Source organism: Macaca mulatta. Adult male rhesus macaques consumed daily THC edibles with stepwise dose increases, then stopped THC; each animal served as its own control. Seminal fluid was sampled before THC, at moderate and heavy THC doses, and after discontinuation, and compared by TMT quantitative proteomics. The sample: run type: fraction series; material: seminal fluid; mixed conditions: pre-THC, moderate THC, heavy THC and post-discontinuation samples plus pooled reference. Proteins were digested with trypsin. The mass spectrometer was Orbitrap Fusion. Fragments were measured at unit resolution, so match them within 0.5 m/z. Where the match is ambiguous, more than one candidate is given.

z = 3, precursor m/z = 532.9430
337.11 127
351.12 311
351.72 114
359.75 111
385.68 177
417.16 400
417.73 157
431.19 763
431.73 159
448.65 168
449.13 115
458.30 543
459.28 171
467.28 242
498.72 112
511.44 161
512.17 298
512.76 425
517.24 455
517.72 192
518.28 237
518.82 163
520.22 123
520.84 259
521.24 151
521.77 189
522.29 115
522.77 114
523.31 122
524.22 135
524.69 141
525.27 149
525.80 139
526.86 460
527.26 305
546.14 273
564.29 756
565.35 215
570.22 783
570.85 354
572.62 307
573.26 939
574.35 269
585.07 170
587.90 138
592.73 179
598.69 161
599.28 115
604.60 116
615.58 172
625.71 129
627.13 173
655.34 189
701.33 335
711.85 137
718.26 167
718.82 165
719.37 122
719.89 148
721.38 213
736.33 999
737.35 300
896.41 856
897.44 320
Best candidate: [+304.2071]-GTTHC[+57.0215]YN[+0.9840]GLLR (confidence 99%)
Molecular formula: C62[13C]7H110N18[15N]2O21S
Monoisotopic mass: 1595.8051 Da
Error: +1.3 ppm
Backbone bonds with an ion: 8 of 10
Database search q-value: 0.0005
Matched peaks:
337.11 127 ?
351.12 311 b4^2+
351.72 114 ?
359.75 111 ?
385.68 177 ?
417.16 400 ?
417.73 157 ?
431.19 763 b5^2+
431.73 159 ?
448.65 168 y7^2+
449.13 115 ?
458.30 543 y4
459.28 171 y4 M+1
467.28 242 ?
498.72 112 ?
511.44 161 ?
512.17 298 ?
512.76 425 b6^2+
517.24 455 y8^2+
517.72 192 ?
518.28 237 ?
518.82 163 ?
520.22 123 ?
520.84 259 ?
521.24 151 ?
521.77 189 ?
522.29 115 ?
522.77 114 ?
523.31 122 ?
524.22 135 ?
524.69 141 ?
525.27 149 ?
525.80 139 ?
526.86 460 precursor-18^3+
527.26 305 ?
546.14 273 ?
564.29 756 b3
565.35 215 b3 M+1
570.22 783 b7^2+
570.85 354 ?
572.62 307 ?
573.26 939 y5
574.35 269 y5 M+1
585.07 170 ?
587.90 138 ?
592.73 179 ?
598.69 161 b8^2+
599.28 115 ?
604.60 116 ?
615.58 172 ?
625.71 129 ?
627.13 173 ?
655.34 189 b9^2+
701.33 335 b4
711.85 137 b10^2+
718.26 167 ?
718.82 165 ?
719.37 122 ?
719.89 148 ?
721.38 213 ?
736.33 999 y6
737.35 300 y6 M+1
896.41 856 y7
897.44 320 y7 M+1